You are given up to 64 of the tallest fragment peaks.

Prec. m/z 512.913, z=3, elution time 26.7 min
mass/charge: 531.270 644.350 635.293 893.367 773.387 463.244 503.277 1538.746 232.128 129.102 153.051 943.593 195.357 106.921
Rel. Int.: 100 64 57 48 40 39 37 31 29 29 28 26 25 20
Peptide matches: {"(cam)-RMSVIEEGDC(cam)KR": "25%", "RM(cam)SVIEEGDC(cam)KR": "5%", "something unlisted": "70%"}
Localization is not certain.
Annotated peaks, assuming the first:
- 531.270: b4
- 644.350: b5
- 635.293: y5
- 893.367: y7
- 773.387: b6
- 463.244: y3
- 503.277: a4
- 232.128: y3^2

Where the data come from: The biological source of the sample is Sus scrofa domesticus. Conditions of this sample: material: decellularized heart extracellular matrix hydrogel. Cleaved with trypsin. Fragmentation was carried out by HCD, with Q Exactive HF as the instrument.